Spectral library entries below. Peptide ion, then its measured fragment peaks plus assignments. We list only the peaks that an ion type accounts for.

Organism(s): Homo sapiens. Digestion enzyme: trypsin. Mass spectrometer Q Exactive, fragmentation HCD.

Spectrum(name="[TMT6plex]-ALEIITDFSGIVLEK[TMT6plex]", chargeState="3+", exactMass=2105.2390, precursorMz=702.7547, mz_array=[656.416, 618.401, 505.317, 120.081, 543.333, 985.574, 717.469, 376.275, 769.500, 230.169, 1276.696, 870.548, 185.164, 1258.687, 217.081, 887.573, 414.290, 435.778, 235.107, 301.206, 487.306, 1132.641, 143.117, 628.422, 213.159, 197.128, 967.565, 974.608, 1219.675, 217.096, 852.539, 274.118, 515.337, 258.144, 830.552, 312.154, 171.112, 741.503, 330.165, 215.138, 292.128, 1201.666, 273.211, 199.070, 270.180, 1104.645, 243.133], intensity_array=[100, 74, 73, 71, 60, 57, 53, 53, 51, 25, 14, 14, 10, 9, 9, 9, 9, 9, 8, 7, 7, 7, 6, 6, 5, 5, 5, 5, 5, 5, 4, 4, 4, 4, 4, 4, 3, 3, 3, 2, 2, 2, 2, 2, 2, 2, 2], ann=["b4", "y3", "y2", "imm. F", "b3", "b7", "y4", "y1", "b5", "intact tag", "b10", "b6", "internal IV-CO", "b10-H2O", "internal TD", "y6", "b2", "y6-NH3 2+", "internal FS", "b1", "y2-H2O", "b8", "internal GI-CO", "a4", "internal IV", "internal IT-H2O", "b7-H2O", "y7", "b9", "internal FS-H2O", "b6-H2O", "internal FSG-H2O", "a3", "internal SGI", "y5", "internal ITD-H2O", "internal GI", "a5", "internal ITD", "internal IT", "internal FSG", "b9-H2O", "a1", "internal TD-H2O", "internal GIV", "y8-NH3", "internal LE"])
Assignment confidence: secure

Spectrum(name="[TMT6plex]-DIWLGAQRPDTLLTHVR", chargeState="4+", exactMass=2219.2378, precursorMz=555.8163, mz_array=[159.091, 458.280, 110.071, 345.196, 691.373, 732.405, 644.359, 175.118, 512.293, 430.285, 230.169, 625.380, 411.245, 741.897, 1051.586, 242.149, 274.186, 239.113, 616.364, 206.126, 101.071, 839.505, 788.946, 394.218, 256.650, 757.444, 158.092, 112.087, 585.332, 237.134, 209.139], intensity_array=[100, 96, 77, 76, 69, 68, 66, 57, 53, 38, 35, 30, 25, 23, 23, 20, 19, 18, 18, 17, 17, 17, 13, 12, 10, 9, 8, 8, 8, 8, 8], ann=["imm. W", "b2", "imm. H", "b1", "b10 2+", "y13 2+", "b3", "y1", "y4", "a2", "intact tag", "y5", "y3", "b11 2+", "y9", "internal LGA", "y2", "internal TH", "a3", "y3 2+", "imm. Q", "y7", "y14 2+", "y3-NH3", "y4 2+", "b4", "y1-NH3", "imm. R-NH3", "b8 2+", "internal HV", "internal HV-CO"])
Assignment confidence: secure